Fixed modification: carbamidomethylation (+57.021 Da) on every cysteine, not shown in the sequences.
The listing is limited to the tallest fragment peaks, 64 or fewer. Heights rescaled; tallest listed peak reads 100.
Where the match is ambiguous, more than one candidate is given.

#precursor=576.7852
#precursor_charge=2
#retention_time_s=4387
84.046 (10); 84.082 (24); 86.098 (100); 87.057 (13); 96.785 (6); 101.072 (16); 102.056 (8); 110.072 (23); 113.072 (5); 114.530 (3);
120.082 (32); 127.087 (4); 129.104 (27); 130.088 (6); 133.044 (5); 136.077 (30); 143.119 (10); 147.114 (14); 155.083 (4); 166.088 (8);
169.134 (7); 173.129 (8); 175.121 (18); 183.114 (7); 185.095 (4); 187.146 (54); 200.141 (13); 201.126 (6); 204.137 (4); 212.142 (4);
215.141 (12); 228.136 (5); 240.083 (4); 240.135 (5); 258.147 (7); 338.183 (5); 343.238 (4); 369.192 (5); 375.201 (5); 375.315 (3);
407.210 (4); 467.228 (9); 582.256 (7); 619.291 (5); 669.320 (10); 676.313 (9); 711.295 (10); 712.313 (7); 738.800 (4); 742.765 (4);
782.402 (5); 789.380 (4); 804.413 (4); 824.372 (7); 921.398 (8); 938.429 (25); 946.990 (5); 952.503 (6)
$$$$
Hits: {"TLNLEDEYR": "tentative, 50%", "TLNIEDEYR": "tentative, 50%"}
Identified fragments (best match):
imm E-H2O	84.05
imm L/I	86.10
imm N	87.06
imm E	102.06
imm Y	136.08
y1	175.12
a2	187.15
int LN-CO	200.14
b2	215.14
int LN	228.14
y2	338.18
y3	467.23
y4	582.26
b6-NH3	669.32
y5	711.30
y6	824.37
y7-NH3	921.40
y7	938.43

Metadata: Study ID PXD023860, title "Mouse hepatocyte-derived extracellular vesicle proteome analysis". Taxon: Mus musculus. Experimental condition: strain: AML12; material: extracellular vesicles from hepatocyte conditioned medium; genotype: wild type; medium: serum-free medium; time: 48 h conditioning; extract: ultracentrifugation EV pellet. Proteins were proteolysed with trypsin. The experiment used Q Exactive as its mass spectrometer.